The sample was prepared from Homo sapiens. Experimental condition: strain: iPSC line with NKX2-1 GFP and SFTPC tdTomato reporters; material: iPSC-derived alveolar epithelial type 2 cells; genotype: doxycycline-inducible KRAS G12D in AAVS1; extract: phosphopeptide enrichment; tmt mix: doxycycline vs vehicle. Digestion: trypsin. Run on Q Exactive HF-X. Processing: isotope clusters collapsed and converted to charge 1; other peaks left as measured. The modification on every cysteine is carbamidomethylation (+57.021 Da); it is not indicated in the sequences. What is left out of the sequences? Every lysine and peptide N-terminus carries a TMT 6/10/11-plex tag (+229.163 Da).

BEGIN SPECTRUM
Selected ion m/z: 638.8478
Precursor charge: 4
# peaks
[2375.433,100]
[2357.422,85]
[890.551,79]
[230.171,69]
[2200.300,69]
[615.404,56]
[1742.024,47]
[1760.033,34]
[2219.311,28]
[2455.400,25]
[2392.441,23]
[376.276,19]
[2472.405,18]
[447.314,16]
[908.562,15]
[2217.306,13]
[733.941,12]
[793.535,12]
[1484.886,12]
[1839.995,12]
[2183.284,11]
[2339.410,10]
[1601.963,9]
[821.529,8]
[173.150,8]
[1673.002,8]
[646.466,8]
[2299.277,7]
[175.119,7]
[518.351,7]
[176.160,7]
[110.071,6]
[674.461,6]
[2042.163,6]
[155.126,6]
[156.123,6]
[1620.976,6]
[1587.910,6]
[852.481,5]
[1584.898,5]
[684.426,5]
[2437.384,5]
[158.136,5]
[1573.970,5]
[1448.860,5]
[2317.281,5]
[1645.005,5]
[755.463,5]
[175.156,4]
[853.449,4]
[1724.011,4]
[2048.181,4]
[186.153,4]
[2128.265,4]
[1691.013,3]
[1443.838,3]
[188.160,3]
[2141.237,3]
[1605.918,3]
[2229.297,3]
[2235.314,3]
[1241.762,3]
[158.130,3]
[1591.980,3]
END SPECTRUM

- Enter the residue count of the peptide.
  14 residues in total.

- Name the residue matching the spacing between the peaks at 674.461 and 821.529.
  The gap comes to 147.068. The residue that fits is phenylalanine (F), residue mass 147.068.

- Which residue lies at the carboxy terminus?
  Lysine (K)

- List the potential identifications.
  SKFS(+79.97)PQKEAS(+79.97)PAAK
Confidence: 99%

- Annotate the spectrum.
  y1 = 376.276 | y2 = 447.314 | y3 = 518.351 | y4 = 615.404 | b2 = 674.461 | b3 = 821.529 | y5-98 = 684.426 | y6-98 = 755.463 | y8-98 = 1241.762 | y10-98^2+ = 733.941 | b4-98 = 890.551 | b8-98 = 1601.963 | b9-98 = 1673.002 | b10-98 = 1839.995 | a2 = 646.466 | a3 = 793.535 | whole tag = 230.171

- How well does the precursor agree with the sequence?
  The calculated m/z equals 638.8479; accordingly, the error equals -0.1 ppm.

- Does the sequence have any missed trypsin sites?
  2, namely after K2 and K7.

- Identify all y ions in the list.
  y1, y2, y3 and y4.